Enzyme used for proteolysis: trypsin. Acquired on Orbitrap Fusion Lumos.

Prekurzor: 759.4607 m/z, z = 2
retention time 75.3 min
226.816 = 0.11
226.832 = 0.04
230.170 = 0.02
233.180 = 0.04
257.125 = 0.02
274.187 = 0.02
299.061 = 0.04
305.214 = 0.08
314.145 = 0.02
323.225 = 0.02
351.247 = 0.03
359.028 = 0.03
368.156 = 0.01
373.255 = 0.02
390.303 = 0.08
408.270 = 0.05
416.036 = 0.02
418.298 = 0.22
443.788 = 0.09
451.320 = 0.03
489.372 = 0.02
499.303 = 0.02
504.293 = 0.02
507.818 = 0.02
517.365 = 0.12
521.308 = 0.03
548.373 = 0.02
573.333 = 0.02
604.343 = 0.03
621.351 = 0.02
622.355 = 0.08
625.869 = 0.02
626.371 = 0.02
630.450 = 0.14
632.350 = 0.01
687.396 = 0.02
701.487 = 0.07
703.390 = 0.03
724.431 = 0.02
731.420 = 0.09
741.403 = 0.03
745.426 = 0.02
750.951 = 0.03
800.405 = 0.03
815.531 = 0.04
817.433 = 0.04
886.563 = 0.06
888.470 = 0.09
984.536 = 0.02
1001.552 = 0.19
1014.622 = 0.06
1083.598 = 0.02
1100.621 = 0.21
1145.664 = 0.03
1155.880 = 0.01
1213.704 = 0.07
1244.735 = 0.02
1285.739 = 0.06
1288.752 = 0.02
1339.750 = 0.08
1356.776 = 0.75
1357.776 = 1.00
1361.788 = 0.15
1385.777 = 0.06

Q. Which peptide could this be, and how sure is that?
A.
1. [TMTpro]-LVLANAQMVVR [0.99]

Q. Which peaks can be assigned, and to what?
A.
ion	m/z
b1	418.298
y10	1100.621
y9	1001.552
b3	630.450
b2	517.365
y8	888.470
a1	390.303
cleaved tag	305.214
b4	701.487
b6	886.563
b7	1014.622
b5	815.531
y7	817.433
b8	1145.664
precursor-NH3^2	750.951
y6	703.390
y7-NH3	800.405
b9	1244.735
internal NAQ	314.145
y4	504.293
y3	373.255
y2	274.187
a2	489.372
internal ANA	257.125
y10-NH3	1083.598
y9-NH3	984.536
y5	632.350

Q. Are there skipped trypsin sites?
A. No.